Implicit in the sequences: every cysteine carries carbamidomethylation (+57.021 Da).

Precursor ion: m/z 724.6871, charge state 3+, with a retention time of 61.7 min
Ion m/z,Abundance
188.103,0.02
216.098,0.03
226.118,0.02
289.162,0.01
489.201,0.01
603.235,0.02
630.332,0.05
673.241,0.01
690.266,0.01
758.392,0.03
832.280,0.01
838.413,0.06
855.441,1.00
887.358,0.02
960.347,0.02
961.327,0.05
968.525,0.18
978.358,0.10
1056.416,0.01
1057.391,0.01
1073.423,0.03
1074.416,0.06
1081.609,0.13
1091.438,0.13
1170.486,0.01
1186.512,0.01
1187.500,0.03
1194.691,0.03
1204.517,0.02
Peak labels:
y2: 289.162
y5: 630.332
y6: 758.392
y7: 855.441
y8: 968.525
y9: 1081.609
y10: 1194.691
b2: 216.098
b6: 603.235
b7: 690.266
b9: 978.358
b10: 1091.438
b11: 1204.517
y7-NH3: 838.413
b7-NH3: 673.241
b8-H2O: 832.280
b9-H2O: 960.347
b9-NH3: 961.327
b10-H2O: 1073.423
b10-NH3: 1074.416
b11-H2O: 1186.512
b11-NH3: 1187.500
a2: 188.103
int(PQ): 226.118
Candidate: NTSDANSCQIIIPQNQVNR, probability 99%
Mods: only the fixed ones
Chemical formula: C87H146N30O33S
Precursor error: +0.2 ppm
Share of listed intensity explained: 96%
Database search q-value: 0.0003
Measured neutral mass: 2171.039 Da

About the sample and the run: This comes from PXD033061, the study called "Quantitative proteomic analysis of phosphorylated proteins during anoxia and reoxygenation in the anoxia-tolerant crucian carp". Taxon: Carassius carassius. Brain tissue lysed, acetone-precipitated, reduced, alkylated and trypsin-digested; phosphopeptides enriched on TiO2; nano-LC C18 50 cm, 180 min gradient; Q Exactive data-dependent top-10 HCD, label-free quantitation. Conditions of this sample: material: brain; extract: phosphopeptides (TiO2 enrichment). Cleaved with trypsin. The data come from Q Exactive.